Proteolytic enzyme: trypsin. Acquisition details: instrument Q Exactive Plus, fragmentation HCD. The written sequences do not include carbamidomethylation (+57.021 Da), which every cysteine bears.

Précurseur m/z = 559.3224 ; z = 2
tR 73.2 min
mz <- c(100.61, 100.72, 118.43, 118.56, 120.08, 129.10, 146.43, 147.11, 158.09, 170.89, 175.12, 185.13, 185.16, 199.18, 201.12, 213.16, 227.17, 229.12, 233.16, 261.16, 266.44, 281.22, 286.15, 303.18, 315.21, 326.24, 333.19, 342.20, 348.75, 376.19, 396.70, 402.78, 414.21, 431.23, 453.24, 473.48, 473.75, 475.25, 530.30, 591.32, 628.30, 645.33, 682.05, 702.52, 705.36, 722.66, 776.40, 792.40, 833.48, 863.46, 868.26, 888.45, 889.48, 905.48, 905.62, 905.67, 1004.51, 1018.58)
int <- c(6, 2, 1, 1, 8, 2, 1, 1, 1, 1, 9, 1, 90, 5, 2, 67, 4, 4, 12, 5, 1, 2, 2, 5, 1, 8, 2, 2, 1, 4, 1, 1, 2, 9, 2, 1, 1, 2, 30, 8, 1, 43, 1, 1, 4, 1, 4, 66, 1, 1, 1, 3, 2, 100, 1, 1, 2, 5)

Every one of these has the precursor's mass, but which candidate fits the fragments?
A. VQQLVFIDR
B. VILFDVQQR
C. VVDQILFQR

B. Matched b and y ions stand at 2 for A, 11 for B and 3 for C.

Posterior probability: 99%
Assigned peaks: 120.08 F immonium | 158.09 y(1)-NH3 | 175.12 y(1) | 185.16 a(2) | 199.18 int(IL-CO) | 213.16 b(2) | 227.17 int(IL) | 233.16 int(LF-CO) | 261.16 int(LF) | 286.15 y(2)-NH3 | 303.18 y(2) | 326.24 b(3) | 376.19 int(LFD) | 396.70 y(6)++ | 414.21 y(3)-NH3 | 431.23 y(3) | 453.24 y(7)++ | 475.25 int(LFDV) | 530.30 y(4) | 628.30 y(5)-NH3 | 645.33 y(5) | 792.40 y(6) | 888.45 y(7)-NH3 | 905.48 y(7)